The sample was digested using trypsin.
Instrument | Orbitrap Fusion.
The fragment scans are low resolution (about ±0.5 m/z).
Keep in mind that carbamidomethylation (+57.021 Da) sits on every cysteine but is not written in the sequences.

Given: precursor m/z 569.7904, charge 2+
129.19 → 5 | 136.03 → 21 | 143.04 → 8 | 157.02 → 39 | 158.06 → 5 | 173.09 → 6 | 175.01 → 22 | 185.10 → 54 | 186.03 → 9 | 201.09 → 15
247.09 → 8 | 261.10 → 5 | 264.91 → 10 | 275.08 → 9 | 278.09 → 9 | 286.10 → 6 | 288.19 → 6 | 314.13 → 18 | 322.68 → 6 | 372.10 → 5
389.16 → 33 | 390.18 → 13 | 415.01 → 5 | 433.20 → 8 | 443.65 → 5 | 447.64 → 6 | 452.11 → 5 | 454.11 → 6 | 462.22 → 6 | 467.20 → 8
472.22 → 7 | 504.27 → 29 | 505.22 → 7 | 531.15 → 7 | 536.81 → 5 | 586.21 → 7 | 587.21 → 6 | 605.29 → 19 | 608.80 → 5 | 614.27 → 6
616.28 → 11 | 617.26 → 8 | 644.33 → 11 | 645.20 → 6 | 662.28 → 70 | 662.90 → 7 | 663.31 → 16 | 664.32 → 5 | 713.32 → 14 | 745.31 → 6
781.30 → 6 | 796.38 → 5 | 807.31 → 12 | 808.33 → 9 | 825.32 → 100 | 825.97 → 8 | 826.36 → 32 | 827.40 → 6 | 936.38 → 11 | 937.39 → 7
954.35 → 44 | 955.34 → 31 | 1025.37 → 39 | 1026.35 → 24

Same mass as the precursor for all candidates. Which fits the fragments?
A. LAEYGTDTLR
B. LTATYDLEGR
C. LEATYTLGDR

Choose A, LAEYGTDTLR. b and y ions matched in the spectrum: 11 for A, 3 for B and 5 for C.

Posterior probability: 99%
Annotated peaks: [(136.03, "Imm-Y"), (157.02, "a2"), (175.01, "y1"), (185.10, "b2"), (286.10, "a3"), (288.19, "y2"), (314.13, "b3"), (372.10, "y3-17"), (389.16, "y3"), (504.27, "y4"), (505.22, "y4 iso1"), (605.29, "y5"), (644.33, "y6-18"), (662.28, "y6"), (807.31, "y7-18"), (825.32, "y7"), (936.38, "y8-18 or a9"), (954.35, "y8"), (955.34, "y8 iso1"), (1025.37, "y9"), (1026.35, "y9 iso1")]